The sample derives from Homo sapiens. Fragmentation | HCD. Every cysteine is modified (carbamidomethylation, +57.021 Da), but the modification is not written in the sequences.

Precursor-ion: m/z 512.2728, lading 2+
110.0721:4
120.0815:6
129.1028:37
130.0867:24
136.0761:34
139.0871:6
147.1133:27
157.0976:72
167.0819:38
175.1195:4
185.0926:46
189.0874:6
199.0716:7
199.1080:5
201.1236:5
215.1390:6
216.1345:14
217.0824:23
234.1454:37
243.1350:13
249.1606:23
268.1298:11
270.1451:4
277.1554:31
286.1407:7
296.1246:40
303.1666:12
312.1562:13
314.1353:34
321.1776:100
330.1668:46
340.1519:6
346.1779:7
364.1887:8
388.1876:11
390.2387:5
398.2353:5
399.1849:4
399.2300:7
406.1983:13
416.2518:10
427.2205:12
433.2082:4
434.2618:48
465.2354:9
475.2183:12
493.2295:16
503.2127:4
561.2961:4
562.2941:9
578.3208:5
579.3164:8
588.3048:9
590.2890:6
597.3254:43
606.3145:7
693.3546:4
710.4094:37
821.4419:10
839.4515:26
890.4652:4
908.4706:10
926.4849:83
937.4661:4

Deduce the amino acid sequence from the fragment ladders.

Precursor m/z 512.2728, charge 2+, neutral mass 1022.531 Da.

From a start of water plus a proton (19.018), the y ions read from the C-terminal end:
y1 147.1133: +128.0955 = K
y2 234.1454: +87.0321 = S
y3 321.1776: +87.0322 = S
y4 434.2618: +113.0842 = L/I
y5 597.3254: +163.0636 = Y
y6 710.4094: +113.0840 = L/I
y7 839.4515: +129.0421 = E
y8 926.4849: +87.0334 = S
From the last y ion to the whole peptide (MH+): 97.05 = P

Beginning at a proton (1.007), read the b ions from the N-terminus:
b2 185.0926: +184.0853 = a gap (could be P + S, in either order)
b3 314.1353: +129.0427 = E
b4 427.2205: +113.0852 = L/I
b5 590.2890: +163.0685 = Y

PSELYLSSK, calculated mass 1022.528 Da, is the peptide that was matched. The ladders do not distinguish L from I.

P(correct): 0.99
Assignments: 129.1028 [y1-H2O]; 130.0867 [y1-NH3]; 136.0761 [Imm-Y]; 147.1133 [y1]; 157.0976 [a2]; 167.0819 [b2-H2O]; 185.0926 [b2]; 189.0874 [internal SE-CO]; 199.0716 [internal SE-H2O]; 201.1236 [internal LS]; 215.1390 [internal EL-CO]; 216.1345 [y2-H2O]; 217.0824 [internal SE]; 234.1454 [y2]; 243.1350 [internal EL]; 249.1606 [internal LY-CO]; 277.1554 [internal LY]; 286.1407 [a3]; 296.1246 [b3-H2O]; 303.1666 [y3-H2O]; 312.1562 [internal SEL-H2O]; 314.1353 [b3]; 321.1776 [y3]; 330.1668 [internal SEL]; 346.1779 [internal YLS-H2O]; 364.1887 [internal YLS]; 388.1876 [internal ELY-H2O]; 390.2387 [internal LYL]; 406.1983 [internal ELY]; 416.2518 [y4-H2O]; 427.2205 [b4]; 434.2618 [y4]; 493.2295 [internal SELY]; 579.3164 [y5-H2O]; 590.2890 [b5]; 597.3254 [y5]; 710.4094 [y6]; 821.4419 [y7-H2O]; 839.4515 [y7]; 908.4706 [y8-H2O]; 926.4849 [y8]